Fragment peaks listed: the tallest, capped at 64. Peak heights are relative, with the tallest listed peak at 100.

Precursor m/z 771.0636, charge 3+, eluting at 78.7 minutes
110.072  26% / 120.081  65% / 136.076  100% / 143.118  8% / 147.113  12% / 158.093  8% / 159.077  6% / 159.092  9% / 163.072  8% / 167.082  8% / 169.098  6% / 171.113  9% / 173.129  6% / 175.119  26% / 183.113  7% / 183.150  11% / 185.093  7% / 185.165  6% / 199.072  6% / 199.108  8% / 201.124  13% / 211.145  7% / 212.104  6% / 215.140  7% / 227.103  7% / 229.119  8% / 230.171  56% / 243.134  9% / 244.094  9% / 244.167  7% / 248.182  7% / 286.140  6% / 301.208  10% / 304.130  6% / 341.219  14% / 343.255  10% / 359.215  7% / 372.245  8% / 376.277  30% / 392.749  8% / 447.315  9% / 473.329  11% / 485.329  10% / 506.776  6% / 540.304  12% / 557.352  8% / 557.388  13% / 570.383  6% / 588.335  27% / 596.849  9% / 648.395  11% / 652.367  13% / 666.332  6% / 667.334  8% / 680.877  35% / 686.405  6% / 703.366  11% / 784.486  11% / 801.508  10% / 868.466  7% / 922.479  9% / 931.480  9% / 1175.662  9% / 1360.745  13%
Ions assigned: 163.072 = y2; 784.486 = b5; 392.749 = b5++; 1175.662 = b8; 588.335 = b8++; 652.367 = b9++; 1360.745 = b10; 680.877 = b10++; 868.466 = b13++; 286.140 = internal GDL; 120.081 = imm. F; 136.076 = imm. Y; 230.171 = whole tag
Interpretation: (+229.16)-RVVAELYDQGIFDQGDLSG
Posterior probability: 90%
Elemental formula: C99[13C]4H160N25[15N]O34
Intensity explained: 42%
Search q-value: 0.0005
Protein: Poly(U)-binding-splicing factor hfp (hfp, Q8T6B9)
Taxon: Drosophila melanogaster
Measured neutral mass: 2310.169 Da
Residues the ladder does not order: R1-E5, L6-D8, I11-D13, Q14-L17, S18-G19

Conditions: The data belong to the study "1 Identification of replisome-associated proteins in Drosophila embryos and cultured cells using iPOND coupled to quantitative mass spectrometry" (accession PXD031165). The analysed material came from Drosophila melanogaster. EdU pulse (about 10 min) or thymidine chase (30 min), formaldehyde fixation, click biotinylation, streptavidin capture; trypsin digestion, TMT10plex labelling, MudPIT LC-MS/MS on Exploris 480 (embryos) or Q Exactive HF (S2 cells), Proteome Discoverer search results. The sample: extract: iPOND streptavidin pull-down of EdU-labelled nascent chromatin; multiplexed conditions: EdU pulse and thymidine chase replicates. Cleavage enzyme: trypsin. Fragmented by HCD.